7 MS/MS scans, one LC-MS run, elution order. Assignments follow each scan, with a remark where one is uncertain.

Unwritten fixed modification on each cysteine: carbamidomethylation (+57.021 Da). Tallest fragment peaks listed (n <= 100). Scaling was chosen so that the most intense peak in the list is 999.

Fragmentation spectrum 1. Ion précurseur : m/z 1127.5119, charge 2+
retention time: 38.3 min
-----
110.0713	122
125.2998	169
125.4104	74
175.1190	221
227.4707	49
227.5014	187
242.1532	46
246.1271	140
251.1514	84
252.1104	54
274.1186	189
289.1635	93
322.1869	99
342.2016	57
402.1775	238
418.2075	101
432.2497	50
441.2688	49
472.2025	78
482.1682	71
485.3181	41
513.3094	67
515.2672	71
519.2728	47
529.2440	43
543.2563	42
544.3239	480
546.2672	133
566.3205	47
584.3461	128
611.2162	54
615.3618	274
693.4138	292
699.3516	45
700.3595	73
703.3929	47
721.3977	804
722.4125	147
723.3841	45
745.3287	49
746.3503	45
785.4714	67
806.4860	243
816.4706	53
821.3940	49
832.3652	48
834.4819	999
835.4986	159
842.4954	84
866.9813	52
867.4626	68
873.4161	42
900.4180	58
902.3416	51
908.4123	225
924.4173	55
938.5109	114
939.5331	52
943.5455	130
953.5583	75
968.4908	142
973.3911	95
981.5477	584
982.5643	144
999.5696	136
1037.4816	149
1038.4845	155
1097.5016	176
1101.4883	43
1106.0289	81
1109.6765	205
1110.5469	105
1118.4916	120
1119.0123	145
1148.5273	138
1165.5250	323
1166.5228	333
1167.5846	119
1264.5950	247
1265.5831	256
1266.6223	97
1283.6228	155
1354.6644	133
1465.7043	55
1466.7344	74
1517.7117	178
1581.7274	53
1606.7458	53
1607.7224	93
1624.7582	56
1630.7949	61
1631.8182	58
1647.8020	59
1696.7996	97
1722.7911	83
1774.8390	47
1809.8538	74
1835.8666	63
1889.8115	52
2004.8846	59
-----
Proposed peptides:
#1 SWQLDDSRVQ[+0.9840]ESQFQQDR with an M+1 precursor [50%]
#2 SWQLDDSRVQESQFQQDR with an M+2 precursor [40%]
Either deamidation, or the instrument picked a heavier isotope.
Assignments (top candidate): 175.1190 is y1; 246.1271 is a2; 274.1186 is b2; 402.1775 is b3; 418.2075 is y3; 515.2672 is b4; 529.2440 is y4-NH3; 546.2672 is y4; 745.3287 is b6; 746.3503 is y12-NH3^2+; 821.3940 is y6; 832.3652 is b7; 908.4123 is y7; 1037.4816 is y8; 1038.4845 is y8 13C; 1118.4916 is parent-NH3^2+; 1166.5228 is y9; 1265.5831 is y10; 1606.7458 is y13-NH3; 1835.8666 is b15

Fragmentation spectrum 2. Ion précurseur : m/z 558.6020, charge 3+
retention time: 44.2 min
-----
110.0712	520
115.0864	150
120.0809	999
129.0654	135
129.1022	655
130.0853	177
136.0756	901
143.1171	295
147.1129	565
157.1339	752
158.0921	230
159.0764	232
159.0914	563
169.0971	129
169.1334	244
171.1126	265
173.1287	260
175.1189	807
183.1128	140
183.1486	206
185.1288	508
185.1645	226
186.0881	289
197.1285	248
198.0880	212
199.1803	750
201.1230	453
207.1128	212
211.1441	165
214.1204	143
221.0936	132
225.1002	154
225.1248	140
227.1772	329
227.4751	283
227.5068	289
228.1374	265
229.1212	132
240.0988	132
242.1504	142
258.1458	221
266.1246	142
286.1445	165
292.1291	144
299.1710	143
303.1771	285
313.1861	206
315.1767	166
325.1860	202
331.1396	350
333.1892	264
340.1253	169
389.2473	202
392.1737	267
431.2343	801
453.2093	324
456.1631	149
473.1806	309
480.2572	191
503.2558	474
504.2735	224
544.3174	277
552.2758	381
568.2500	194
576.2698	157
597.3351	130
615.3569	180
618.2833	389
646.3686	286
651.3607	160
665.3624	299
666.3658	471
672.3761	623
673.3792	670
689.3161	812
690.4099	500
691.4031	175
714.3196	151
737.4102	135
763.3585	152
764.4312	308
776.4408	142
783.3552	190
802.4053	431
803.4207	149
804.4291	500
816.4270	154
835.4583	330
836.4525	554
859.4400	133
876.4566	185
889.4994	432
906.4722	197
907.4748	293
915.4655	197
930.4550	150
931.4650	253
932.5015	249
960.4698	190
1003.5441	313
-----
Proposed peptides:
#1 [+26.0157]-QCASLQSAIADAEQR [70%]
Assignments: 158.0921 is y1-NH3; 175.1189 is y1; 303.1771 is y2; 473.1806 is b4; 503.2558 is y4; 568.2500 is b5-H2O; 618.2833 is y5; 689.3161 is y6; 714.3196 is b6; 802.4053 is y7; 960.4698 is y9

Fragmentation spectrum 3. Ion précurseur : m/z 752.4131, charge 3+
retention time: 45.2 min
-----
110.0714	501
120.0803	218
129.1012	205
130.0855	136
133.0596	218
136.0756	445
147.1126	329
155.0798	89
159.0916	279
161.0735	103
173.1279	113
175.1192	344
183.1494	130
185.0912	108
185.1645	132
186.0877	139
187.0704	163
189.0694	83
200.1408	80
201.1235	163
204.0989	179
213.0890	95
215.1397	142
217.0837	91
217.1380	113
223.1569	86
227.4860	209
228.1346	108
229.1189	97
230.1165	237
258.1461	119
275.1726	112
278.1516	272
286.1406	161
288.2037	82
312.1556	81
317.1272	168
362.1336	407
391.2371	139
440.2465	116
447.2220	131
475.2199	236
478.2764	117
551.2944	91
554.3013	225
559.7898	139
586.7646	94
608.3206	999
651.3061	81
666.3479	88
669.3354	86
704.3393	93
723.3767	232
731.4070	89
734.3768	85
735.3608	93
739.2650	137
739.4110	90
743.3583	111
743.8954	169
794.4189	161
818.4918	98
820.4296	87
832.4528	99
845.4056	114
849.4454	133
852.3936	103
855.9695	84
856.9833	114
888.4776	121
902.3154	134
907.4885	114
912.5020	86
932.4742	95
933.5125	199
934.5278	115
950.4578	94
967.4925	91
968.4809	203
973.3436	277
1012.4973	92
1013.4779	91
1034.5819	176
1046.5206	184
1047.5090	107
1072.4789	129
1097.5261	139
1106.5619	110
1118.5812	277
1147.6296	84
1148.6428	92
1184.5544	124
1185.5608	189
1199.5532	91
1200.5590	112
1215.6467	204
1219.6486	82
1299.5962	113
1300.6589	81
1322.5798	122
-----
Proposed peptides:
#1 GMQLLHINAQLTDALRPPHK with an M+2 precursor [99%]
Bond coverage: 11 of 19
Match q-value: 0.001
Residues the ladder does not order: G1-M2, H6-N8, A9-Q10, A14-R16, P17-H19
Assignments: 110.0714 is imm H; 129.1012 is y1-H2O; 130.0855 is y1-NH3; 147.1126 is y1; 161.0735 is a2; 189.0694 is b2; 317.1272 is b3; 478.2764 is y4; 818.4918 is y7; 855.9695 is y15^2+; 888.4776 is b16^2+; 907.4885 is b8; 912.5020 is y16^2+; 933.5125 is y8; 1034.5819 is y9; 1106.5619 is b10; 1219.6486 is b11

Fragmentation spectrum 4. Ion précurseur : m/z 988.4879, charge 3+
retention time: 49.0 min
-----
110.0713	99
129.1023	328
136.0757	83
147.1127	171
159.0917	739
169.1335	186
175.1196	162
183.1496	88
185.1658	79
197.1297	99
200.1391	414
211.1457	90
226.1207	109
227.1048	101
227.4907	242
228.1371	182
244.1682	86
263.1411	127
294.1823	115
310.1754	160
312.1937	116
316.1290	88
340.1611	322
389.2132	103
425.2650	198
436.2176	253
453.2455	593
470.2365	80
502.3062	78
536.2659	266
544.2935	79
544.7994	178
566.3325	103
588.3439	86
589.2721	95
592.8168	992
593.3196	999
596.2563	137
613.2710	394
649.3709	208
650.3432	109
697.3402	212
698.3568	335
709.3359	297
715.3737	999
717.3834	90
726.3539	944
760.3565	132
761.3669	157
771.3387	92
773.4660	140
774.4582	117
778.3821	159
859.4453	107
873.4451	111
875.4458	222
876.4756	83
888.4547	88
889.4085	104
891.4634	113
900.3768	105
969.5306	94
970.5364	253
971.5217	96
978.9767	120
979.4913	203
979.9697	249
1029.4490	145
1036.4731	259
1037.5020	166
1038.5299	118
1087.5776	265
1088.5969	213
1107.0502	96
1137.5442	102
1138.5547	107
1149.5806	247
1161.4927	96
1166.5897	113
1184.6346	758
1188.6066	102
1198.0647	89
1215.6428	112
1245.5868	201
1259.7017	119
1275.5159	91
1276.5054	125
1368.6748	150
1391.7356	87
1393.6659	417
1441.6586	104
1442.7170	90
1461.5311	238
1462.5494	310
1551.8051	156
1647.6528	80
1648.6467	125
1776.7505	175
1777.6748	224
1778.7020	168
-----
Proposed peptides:
#1 NIMDLYHQTEPVKPFLFYHDQNGR with an M+1 precursor [85%]
Bond coverage: 11 of 23
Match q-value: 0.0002
Residues the ladder does not order: N1-I2, M3-L5, Q8-E10, P11-V12, P14-L16, Y18-H19, D20-G23
Assignments: 110.0713 is imm H; 136.0757 is imm Y; 175.1196 is y1; 200.1391 is a2; 228.1371 is b2; 589.2721 is y5; 697.3402 is y11^2+; 859.4453 is y14^2+; 889.4085 is y7; 1036.4731 is y8; 1038.5299 is y17^2+; 1107.0502 is y18^2+; 1188.6066 is y19^2+; 1245.5868 is b10; 1393.6659 is y11; 1441.6586 is b12

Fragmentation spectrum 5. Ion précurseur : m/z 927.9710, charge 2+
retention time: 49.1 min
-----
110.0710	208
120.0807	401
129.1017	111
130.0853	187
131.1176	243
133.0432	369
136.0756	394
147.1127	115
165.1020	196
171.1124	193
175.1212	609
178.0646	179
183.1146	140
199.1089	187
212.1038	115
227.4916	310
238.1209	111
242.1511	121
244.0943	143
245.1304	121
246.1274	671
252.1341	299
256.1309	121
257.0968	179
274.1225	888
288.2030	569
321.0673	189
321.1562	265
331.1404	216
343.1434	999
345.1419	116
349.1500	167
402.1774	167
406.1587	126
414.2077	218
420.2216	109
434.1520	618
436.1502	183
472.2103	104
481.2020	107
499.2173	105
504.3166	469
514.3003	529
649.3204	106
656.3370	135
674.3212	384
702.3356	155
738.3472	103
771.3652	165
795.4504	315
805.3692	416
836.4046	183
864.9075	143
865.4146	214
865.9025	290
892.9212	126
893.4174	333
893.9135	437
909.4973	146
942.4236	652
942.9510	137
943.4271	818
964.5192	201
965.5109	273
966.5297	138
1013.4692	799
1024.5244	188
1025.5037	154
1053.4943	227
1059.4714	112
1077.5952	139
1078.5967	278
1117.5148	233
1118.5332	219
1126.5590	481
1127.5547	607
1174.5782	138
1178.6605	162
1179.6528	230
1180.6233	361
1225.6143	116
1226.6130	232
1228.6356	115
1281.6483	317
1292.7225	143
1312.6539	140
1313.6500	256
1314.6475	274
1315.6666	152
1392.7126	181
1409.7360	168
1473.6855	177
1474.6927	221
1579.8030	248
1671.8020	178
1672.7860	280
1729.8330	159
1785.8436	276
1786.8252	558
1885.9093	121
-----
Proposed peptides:
#1 FQDGDLTLYQSN[+0.9840]AILR [45%]
#2 FQDGDLTLYQ[+0.9840]SNAILR [25%]
Too few site-determining ions to place the modification firmly.
Assignments (top candidate): 120.0807 is imm F; 136.0756 is imm Y; 175.1212 is y1; 288.2030 is y2; 965.5109 is y8; 1025.5037 is a9; 1053.4943 is b9; 1078.5967 is y9; 1179.6528 is y10; 1292.7225 is y11; 1579.8030 is y14

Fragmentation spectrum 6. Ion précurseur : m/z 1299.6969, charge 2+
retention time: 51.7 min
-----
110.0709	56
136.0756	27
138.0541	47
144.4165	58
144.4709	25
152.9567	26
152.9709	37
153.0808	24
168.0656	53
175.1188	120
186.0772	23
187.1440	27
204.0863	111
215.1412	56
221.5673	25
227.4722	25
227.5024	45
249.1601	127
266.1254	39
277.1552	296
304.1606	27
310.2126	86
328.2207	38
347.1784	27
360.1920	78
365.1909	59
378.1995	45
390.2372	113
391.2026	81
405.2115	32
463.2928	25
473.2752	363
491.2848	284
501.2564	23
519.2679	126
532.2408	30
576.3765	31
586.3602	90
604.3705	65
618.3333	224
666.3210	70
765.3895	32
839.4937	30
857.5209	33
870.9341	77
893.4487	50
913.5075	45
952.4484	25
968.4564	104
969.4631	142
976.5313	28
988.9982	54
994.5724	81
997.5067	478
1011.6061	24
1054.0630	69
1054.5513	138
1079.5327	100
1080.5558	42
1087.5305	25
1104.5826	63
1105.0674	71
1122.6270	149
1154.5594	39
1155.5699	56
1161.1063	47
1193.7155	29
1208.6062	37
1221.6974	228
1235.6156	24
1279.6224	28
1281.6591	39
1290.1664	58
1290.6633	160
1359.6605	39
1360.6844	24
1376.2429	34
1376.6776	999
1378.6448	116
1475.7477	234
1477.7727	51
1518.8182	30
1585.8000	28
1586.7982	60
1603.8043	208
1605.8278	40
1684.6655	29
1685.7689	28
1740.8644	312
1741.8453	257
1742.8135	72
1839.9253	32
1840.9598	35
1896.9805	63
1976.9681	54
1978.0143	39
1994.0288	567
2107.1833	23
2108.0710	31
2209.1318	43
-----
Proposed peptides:
#1 IYITLPGVHQVPAESVQVNFTER with an M+1 precursor [99%]
Bond coverage: 19 of 22
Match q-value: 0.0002
Residues the ladder does not order: I1-Y2, S15-V16, N19-F20
Assignments: 110.0709 is imm H; 136.0756 is imm Y; 175.1188 is y1; 249.1601 is a2; 266.1254 is int(HQ); 277.1552 is b2; 304.1606 is y2; 310.2126 is int(ITL-H2O); 328.2207 is int(ITL); 360.1920 is int(YIT-H2O); 365.1909 is int(VHQ); 378.1995 is int(YIT); 390.2372 is b3; 405.2115 is y3; 463.2928 is a4; 473.2752 is b4-H2O; 491.2848 is b4; 519.2679 is int(PGVHQ); 576.3765 is a5; 586.3602 is b5-H2O; 604.3705 is b5; 618.3333 is int(PGVHQV); 666.3210 is y5; 765.3895 is y6; 839.4937 is b8-H2O; 857.5209 is b8; 870.9341 is y15^2+; 893.4487 is y7; 988.9982 is y18-NH3^2+; 994.5724 is b9; 997.5067 is y18^2+; 1054.0630 is y19^2+; 1079.5327 is y9; 1104.5826 is y20^2+; 1122.6270 is b10; 1161.1063 is y21^2+; 1208.6062 is y10; 1221.6974 is b11; 1279.6224 is y11; 1290.1664 is parent-H2O^2+; 1290.6633 is parent-NH3^2+; 1359.6605 is y12-NH3; 1376.6776 is y12; 1475.7477 is y13; 1518.8182 is b14; 1585.8000 is y14-H2O; 1586.7982 is y14-NH3; 1603.8043 is y14; 1740.8644 is y15; 1839.9253 is y16; 1896.9805 is y17; 1976.9681 is y18-NH3; 1994.0288 is y18

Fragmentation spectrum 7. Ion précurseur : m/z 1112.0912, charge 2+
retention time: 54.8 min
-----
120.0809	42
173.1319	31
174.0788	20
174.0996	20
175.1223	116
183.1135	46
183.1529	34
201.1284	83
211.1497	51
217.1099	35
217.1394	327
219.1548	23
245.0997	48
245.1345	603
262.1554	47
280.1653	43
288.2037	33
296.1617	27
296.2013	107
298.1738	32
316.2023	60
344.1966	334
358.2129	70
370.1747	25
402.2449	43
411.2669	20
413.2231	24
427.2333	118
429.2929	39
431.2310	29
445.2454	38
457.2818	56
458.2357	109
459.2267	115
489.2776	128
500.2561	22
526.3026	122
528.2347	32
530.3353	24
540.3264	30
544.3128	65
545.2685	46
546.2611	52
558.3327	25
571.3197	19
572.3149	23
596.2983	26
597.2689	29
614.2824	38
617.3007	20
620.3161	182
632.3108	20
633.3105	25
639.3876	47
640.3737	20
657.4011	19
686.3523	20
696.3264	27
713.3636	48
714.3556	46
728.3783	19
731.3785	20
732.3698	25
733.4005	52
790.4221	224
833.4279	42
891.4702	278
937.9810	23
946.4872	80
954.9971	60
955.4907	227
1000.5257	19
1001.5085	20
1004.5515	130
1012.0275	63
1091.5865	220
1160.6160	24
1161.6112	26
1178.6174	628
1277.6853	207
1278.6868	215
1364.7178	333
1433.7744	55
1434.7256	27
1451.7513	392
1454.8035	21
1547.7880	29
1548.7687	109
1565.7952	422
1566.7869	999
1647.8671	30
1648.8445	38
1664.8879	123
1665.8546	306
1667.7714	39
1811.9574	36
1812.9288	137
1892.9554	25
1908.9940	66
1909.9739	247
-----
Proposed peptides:
#1 ISLPFVN[+0.9840]SSVSSLTGLMSNIR [98%]
Bond coverage: 19 of 20
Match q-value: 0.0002
Residues the ladder does not order: I1-S2
Assignments: 120.0809 is imm F; 173.1319 is a2; 175.1223 is y1; 183.1135 is b2-H2O; 280.1653 is int(SLP-H2O); 288.2037 is y2; 296.2013 is b3-H2O; 298.1738 is int(SLP); 344.1966 is int(PFV); 358.2129 is int(LPF); 402.2449 is y3; 411.2669 is b4; 445.2454 is int(SLPF); 457.2818 is int(LPFV); 459.2267 is int(PFVN[+0.9840]); 489.2776 is y4; 530.3353 is a5; 540.3264 is b5-H2O; 558.3327 is b5; 620.3161 is y5; 639.3876 is b6-H2O; 657.4011 is b6; 733.4005 is y6; 790.4221 is y7; 833.4279 is y16^2+; 891.4702 is y8; 946.4872 is b9; 955.4907 is y18^2+; 1004.5515 is y9; 1012.0275 is y19^2+; 1091.5865 is y10; 1160.6160 is y11-H2O; 1161.6112 is y11-NH3; 1178.6174 is y11; 1277.6853 is y12; 1278.6868 is y12 13C; 1364.7178 is y13; 1433.7744 is b14; 1434.7256 is y14-NH3; 1451.7513 is y14; 1548.7687 is y15-H2O; 1566.7869 is y15; 1648.8445 is y16-NH3; 1665.8546 is y16; 1812.9288 is y17; 1892.9554 is y18-NH3; 1909.9739 is y18

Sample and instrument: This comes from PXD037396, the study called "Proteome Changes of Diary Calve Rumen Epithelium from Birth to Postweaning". Organism(s): Bos taurus. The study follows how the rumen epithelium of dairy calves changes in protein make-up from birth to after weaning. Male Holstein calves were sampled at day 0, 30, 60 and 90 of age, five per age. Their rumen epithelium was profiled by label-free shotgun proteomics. Sample details: strain: Holstein; material: rumen epithelium. Proteins were subjected to digestion with trypsin. Acquisition: HCD on Q Exactive HF.